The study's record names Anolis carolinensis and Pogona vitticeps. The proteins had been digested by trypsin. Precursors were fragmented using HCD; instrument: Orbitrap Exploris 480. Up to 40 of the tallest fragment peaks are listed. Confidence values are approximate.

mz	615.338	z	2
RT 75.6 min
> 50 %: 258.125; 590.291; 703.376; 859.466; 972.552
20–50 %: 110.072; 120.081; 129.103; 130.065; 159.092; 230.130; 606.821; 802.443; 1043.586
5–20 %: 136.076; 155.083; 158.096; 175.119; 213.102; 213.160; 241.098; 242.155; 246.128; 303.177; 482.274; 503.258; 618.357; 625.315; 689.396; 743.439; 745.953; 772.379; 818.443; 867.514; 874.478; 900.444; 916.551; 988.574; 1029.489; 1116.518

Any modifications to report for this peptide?
Nope.

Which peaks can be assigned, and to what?
175.119: y1 +R
303.177: y3 +AG
503.258: y5 +AE
590.291: y6 +S
703.376: y7 +I
802.443: y8 +V
859.466: y9 +G
972.552: y10 +L
1043.586: y11 +A
258.125: b2 +WA
230.130: a2
606.821: precursor-NH3 2+
213.160: int VI
159.092: imm. W

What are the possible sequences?
WALGVISAEAGR
Probability: 99%